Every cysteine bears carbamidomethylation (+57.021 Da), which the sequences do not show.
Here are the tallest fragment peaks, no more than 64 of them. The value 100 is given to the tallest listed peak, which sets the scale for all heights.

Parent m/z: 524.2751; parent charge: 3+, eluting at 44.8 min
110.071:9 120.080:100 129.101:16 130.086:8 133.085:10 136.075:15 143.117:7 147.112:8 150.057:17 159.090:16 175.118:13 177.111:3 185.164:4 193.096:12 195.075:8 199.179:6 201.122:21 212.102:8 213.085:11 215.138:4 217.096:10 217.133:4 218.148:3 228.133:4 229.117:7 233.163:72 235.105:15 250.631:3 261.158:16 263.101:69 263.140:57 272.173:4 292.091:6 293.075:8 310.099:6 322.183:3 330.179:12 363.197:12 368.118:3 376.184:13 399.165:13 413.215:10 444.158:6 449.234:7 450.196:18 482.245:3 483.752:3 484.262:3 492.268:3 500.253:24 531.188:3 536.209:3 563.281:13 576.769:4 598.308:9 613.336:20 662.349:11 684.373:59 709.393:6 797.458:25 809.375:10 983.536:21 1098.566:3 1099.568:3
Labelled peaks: 110.071 = imm. H, 120.080 = imm. F, 159.090 = imm. W, 175.118 = y1, 212.102 = internal-NP, 213.085 = internal-PD, 228.133 = internal-IN, 233.163 = a2, 250.631 = y4 2+, 261.158 = b2, 322.183 = internal-ALH, 363.197 = y3, 399.165 = internal-PDW, 482.245 = y4-H2O, 483.752 = y8-NH3 2+, 492.268 = y8 2+, 500.253 = y4, 598.308 = y10 2+, 613.336 = y5, 684.373 = y6, 797.458 = y7, 983.536 = y8, 1098.566 = y9, 1099.568 = y9 isotope
Possible sequences:
* FINPDWIALHTSR selected as M+1	0.90
Theoretical neutral mass: 1568.8100 Da | Share of listed intensity explained: 50% | Protein: Dolichyl pyrophosphate Man9GlcNAc2 alpha-1,3-glucosyltransferase (ALG6, Q9Y672) | Taxon: Homo sapiens

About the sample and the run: This sample is of Homo sapiens origin. Cleaved with trypsin. Ion dissociation was performed by HCD.